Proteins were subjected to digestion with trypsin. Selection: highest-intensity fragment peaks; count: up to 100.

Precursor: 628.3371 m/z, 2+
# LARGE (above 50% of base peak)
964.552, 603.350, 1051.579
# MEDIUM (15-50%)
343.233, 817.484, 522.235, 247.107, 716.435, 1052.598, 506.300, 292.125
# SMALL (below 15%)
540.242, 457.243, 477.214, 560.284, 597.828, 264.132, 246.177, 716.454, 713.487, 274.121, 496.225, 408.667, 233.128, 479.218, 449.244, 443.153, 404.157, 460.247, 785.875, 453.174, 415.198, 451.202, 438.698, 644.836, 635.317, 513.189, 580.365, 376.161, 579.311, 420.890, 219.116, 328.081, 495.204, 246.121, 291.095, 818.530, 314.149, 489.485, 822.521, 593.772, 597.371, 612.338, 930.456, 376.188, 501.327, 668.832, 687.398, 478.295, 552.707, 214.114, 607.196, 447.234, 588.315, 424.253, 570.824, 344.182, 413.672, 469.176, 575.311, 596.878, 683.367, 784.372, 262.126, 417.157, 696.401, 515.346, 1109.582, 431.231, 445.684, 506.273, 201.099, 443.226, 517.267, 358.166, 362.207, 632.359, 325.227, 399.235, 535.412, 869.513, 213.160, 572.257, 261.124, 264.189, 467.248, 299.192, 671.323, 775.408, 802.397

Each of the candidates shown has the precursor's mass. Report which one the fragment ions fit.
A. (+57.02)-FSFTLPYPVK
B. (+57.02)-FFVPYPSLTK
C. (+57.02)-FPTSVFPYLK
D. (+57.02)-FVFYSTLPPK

Selected: A, (+57.02)-FSFTLPYPVK. The number of matched b and y ions is 11 for A, 2 for B, 2 for C and 2 for D.

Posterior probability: 0.90
Identified fragments: 246.177 y2+ | 343.233 y3+ | 506.300 y4+ | 603.350 y5+ | 716.435 y6+ | 817.484 y7+ | 964.552 y8+ | 1051.579 y9+ | 292.125 b2+ | 540.242 b4+ | 1109.582 b9+ | 274.121 b2-H2O+ | 522.235 b4-H2O+ | 635.317 b5-H2O+ | 264.132 a2+ | 233.128 PY-CO internal | 261.124 PY internal | 362.207 FTL internal | 457.243 PYPV internal